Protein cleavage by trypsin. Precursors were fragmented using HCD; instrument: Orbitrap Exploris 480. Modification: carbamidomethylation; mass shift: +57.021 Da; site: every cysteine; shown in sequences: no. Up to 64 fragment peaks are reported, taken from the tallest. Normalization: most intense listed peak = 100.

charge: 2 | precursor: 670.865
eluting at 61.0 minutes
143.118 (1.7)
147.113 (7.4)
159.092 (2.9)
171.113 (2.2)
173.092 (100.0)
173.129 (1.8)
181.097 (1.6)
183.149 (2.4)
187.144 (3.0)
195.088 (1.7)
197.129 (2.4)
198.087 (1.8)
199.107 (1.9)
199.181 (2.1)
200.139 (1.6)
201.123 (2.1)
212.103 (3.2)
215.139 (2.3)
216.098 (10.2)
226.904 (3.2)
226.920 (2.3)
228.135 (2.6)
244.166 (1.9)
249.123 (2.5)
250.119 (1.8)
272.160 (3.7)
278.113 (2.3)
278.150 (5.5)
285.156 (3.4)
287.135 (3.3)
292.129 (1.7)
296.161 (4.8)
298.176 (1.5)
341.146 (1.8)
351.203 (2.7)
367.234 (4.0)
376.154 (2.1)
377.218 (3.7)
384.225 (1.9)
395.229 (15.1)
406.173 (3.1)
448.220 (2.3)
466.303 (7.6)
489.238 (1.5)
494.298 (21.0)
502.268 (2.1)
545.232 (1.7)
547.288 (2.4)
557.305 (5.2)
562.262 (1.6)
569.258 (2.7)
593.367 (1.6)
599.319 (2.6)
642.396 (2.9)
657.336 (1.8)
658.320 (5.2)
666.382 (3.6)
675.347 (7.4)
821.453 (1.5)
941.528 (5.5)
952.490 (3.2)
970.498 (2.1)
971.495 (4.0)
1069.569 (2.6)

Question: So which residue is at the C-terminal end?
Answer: G = glycine.

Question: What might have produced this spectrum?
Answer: VGINYQPPTVVPG [0.99]

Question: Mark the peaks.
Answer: 143.118 -> int(GI-CO), 171.113 -> int(GI), 173.092 -> y2+, 173.129 -> int(TV-CO), 181.097 -> int(PT-H2O), 197.129 -> int(VP), 199.107 -> int(PT), 200.139 -> int(IN-CO), 201.123 -> int(TV), 228.135 -> int(IN), 250.119 -> int(NY-CO), 272.160 -> y3+, 278.113 -> int(NY), 278.150 -> int(PPT-H2O), 285.156 -> int(GIN), 292.129 -> int(YQ), 296.161 -> int(PPT), 298.176 -> int(PTV), 384.225 -> b4+, 395.229 -> int(PPTV), 406.173 -> int(NYQ), 448.220 -> int(GINY), 494.298 -> int(PPTVV), 547.288 -> b5+, 657.336 -> b6-H2O+, 658.320 -> b6-NH3+, 666.382 -> y7+, 675.347 -> b6+, 952.490 -> b9-H2O+, 970.498 -> b9+, 1069.569 -> b10+

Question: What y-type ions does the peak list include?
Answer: y2, y3 and y7.

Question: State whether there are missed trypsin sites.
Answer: Zero missed sites.

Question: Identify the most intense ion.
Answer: The peak at m/z 173.092 is y2+: the last 2 residues (PG), charge 1+.

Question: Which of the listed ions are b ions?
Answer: b4, b5, b6, b9 and b10.